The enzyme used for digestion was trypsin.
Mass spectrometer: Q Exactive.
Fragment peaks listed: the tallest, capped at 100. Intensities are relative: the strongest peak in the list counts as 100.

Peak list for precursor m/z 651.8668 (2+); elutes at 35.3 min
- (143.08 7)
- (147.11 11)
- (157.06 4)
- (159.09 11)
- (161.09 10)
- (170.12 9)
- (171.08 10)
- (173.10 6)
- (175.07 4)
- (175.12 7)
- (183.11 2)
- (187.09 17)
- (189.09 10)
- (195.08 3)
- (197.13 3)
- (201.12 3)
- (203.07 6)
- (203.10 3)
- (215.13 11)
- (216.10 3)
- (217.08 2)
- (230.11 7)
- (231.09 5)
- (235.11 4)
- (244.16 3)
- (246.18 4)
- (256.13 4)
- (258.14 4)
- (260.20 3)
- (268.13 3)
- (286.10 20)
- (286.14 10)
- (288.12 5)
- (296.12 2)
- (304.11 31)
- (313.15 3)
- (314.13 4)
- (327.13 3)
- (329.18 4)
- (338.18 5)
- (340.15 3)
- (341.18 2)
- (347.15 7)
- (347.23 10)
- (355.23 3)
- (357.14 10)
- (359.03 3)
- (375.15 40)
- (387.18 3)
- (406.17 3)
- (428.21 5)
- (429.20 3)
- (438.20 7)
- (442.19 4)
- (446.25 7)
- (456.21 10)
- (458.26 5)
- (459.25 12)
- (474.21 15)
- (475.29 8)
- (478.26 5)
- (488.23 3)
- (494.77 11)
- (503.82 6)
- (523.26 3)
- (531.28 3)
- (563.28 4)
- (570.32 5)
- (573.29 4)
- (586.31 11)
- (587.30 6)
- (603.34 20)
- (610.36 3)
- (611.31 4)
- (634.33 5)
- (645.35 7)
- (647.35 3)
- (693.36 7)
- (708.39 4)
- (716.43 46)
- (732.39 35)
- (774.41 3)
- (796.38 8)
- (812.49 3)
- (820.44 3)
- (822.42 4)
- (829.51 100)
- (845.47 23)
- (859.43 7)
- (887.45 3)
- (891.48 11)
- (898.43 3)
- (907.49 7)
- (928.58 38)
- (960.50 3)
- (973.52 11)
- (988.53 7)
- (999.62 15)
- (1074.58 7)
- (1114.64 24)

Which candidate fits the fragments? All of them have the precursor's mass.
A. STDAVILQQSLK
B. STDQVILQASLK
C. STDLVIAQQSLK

Option A. Matched fragment ions of the b and y series: 15 for A, 7 for B and 9 for C.

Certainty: confident
Identified fragments: y_7 at 829.51 | y_6 at 716.43 | b_4 at 375.15 | y_8 at 928.58 | b_3 at 304.11 | y_10 at 1114.64 | y_5 at 603.34 | b_3-18 at 286.10 | b_5 at 474.21 | y_9 at 999.62 | y_1 at 147.11 | y_5-17 at 586.31 | b_2 at 189.09 | a_2 at 161.09 | internal DAV at 286.14 | b_5-18 at 456.21 | b_2-18 at 171.08 | b_4-18 at 357.14 | y_3 at 347.23 | y_4 at 475.29 | a_4 at 347.15 | b_6 at 587.30 | y_4-17 at 458.26 | internal TDA at 288.12 | internal QSL at 329.18 | internal QS at 216.10 | internal SL at 201.12 | y_7-17 at 812.49 | y_2 at 260.20 | internal ILQ at 355.23 | internal SL-18 at 183.11 | internal TD at 217.08
Probable co-eluting peptide: ETTQLSDEILR/2 at m/z 652.84, with y_1 at 175.12 | b_2 at 231.09 | y_5 at 645.35 | y_6 at 732.39 | y_7 at 845.47 | y_8 at 973.52